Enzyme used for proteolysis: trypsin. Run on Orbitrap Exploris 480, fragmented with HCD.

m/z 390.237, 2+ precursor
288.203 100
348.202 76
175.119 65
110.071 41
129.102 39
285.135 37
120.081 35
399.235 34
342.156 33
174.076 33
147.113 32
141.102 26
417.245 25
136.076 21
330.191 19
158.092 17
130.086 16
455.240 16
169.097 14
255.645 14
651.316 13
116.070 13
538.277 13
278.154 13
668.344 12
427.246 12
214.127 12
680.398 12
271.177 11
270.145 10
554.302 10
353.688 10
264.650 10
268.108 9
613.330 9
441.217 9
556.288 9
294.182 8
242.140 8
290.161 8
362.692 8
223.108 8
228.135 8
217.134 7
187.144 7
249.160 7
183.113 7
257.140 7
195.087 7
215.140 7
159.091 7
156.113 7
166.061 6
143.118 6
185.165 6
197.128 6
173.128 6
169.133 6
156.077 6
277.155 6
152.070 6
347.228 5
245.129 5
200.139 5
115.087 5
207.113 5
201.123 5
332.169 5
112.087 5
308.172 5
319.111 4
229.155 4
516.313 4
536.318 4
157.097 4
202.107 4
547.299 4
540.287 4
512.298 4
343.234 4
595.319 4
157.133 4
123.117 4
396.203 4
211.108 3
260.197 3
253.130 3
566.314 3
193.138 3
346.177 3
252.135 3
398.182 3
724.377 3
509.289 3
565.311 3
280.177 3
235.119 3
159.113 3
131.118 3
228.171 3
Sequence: VGYISLK, 90%
Mods: none | Elemental formula: C37H62N8O10 | Intensity explained: 11% | Order taken from the database: Y3-I4
Annotation: 129.102 is a2, 130.086 is y1-NH3, 136.076 is imm. Y, 147.113 is y1, 157.097 is b2, 260.197 is y2, 347.228 is y3, 680.398 is y6